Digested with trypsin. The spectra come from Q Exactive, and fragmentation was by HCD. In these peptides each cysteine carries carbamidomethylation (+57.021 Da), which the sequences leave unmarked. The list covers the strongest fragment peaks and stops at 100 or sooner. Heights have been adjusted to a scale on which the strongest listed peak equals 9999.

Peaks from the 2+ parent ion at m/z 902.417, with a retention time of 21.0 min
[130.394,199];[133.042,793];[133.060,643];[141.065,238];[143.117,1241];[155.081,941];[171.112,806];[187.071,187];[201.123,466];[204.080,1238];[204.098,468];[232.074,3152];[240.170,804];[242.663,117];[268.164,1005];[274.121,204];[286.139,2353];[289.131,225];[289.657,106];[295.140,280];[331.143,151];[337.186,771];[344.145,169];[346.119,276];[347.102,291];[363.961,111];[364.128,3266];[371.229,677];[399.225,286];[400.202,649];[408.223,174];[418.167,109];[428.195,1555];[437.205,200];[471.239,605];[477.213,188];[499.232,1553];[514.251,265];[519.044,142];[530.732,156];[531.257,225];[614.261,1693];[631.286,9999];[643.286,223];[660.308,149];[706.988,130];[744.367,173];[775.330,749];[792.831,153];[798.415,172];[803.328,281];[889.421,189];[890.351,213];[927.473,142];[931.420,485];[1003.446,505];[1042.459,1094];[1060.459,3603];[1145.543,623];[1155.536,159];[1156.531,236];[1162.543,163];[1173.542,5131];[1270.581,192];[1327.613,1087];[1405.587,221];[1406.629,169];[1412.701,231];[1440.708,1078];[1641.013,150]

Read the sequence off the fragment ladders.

The precursor is at m/z 902.417, its charge is 2+, and its neutral mass is 1802.819 Da.

Reading the y ions from the C-terminus, with water plus a proton (19.018) as the start:
y1 133.060: +114.042 = N
y2 204.098: +71.038 = A
y3 364.128: +160.030 = C(+57.02)
y4 477.213: +113.085 = L/I
y6 631.286: +154.073 = a gap, perhaps G + P
y7 744.367: +113.081 = L/I
y 1405.587: +661.220 = an unresolved gap
Between the last y ion and the whole peptide (MH+): 398.24 = an unresolved gap

In the b series, reading runs from the N-terminus and begins at a proton (1.007):
b2 171.112: +170.105 = a gap, perhaps A + V, or G + L/I
b3 286.139: +115.027 = D
b4 399.225: +113.086 = L/I
b5 514.251: +115.026 = D
b6 643.286: +129.035 = E
b7 803.328: +160.042 = C(+57.02)
b8 931.420: +128.092 = K
b9 1060.459: +129.039 = E
b10 1173.542: +113.083 = L/I
b11 1270.581: +97.039 = P
b12 1327.613: +57.032 = G
b13 1440.708: +113.095 = L/I
Last b ion to whole peptide (MH+, less water): 345.11 = an unresolved gap

Sequence with mass gaps: {170.105}DLDECKELPGLCAN. L is written for L/I.

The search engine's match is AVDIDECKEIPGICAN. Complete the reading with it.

The gap of 170.105 is AV, calculated 170.106.
Total: 1802.818 Da calculated, 1802.819 Da from the precursor.

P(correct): 99%
What each peak is:
133.042: imm. C(cam)
133.060: y1
143.117: a2
155.081: PG internal
171.112: b2
187.071: y2-NH3
204.080: CA-CO internal
204.098: y2
232.074: CA internal
268.164: IPG internal
274.121: IC internal
286.139: b3
289.131: CK internal
331.143: GIC internal
344.145: DID internal
346.119: y3-H2O
347.102: y3-NH3
364.128: y3
371.229: a4
399.225: b4
428.195: PGIC internal
477.213: y4
499.232: PGICA internal
514.251: b5
530.732: b9²⁺
531.257: CKEI internal
614.261: y6-NH3
631.286: y6
643.286: b6
744.367: y7
775.330: a7
803.328: b7
931.420: b8
1042.459: b9-H2O
1060.459: b9
1145.543: a10
1155.536: b10-H2O
1156.531: b10-NH3
1173.542: b10
1270.581: b11
1327.613: b12
1405.587: y12
1412.701: a13
1440.708: b13